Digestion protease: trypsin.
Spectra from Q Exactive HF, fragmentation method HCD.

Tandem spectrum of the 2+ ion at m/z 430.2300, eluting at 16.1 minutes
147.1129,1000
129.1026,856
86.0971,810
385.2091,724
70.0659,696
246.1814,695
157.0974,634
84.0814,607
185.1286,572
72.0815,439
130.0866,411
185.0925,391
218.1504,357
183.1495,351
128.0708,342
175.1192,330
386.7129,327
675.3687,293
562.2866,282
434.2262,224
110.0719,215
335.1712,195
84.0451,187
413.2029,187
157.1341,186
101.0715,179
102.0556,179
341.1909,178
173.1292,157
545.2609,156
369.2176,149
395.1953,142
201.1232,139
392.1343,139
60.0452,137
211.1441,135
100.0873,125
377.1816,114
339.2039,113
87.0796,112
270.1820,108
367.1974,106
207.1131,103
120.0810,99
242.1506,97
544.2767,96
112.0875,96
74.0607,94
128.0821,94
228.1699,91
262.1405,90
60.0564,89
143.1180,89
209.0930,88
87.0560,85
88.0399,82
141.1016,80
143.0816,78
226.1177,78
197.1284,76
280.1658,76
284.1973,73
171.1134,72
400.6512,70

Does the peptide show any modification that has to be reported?
No, none.

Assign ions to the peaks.
a1 at 60.0452 | immonium P at 70.0659 | immonium E-H2O at 84.0451 | immonium K-NH3 at 84.0814 | immonium L/I at 86.0971 | immonium Q at 101.0715 | immonium E at 102.0556 | y1-H2O at 129.1026 | y1-NH3 at 130.0866 | y1 at 147.1129 | a2 at 157.0974 | b2 at 185.0925 | y2-NH3 at 201.1232 | y2 at 218.1504 | a3 at 270.1820 | b3-H2O at 280.1658 | int PIQ at 339.2039 | y7 2+ at 386.7129 | y4 at 434.2262 | y5-H2O at 544.2767 | y5-NH3 at 545.2609 | y5 at 562.2866 | y6 at 675.3687

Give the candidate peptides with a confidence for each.
* SPIQSEAK, probability 99%

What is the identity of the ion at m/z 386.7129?
The signal at m/z 386.7129 corresponds to y7 2+, namely the last 7 residues (PIQSEAK), charge 2+.

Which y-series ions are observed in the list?
y1, y2, y4, y5, y6 and y7.

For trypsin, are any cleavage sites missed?
No missed sites.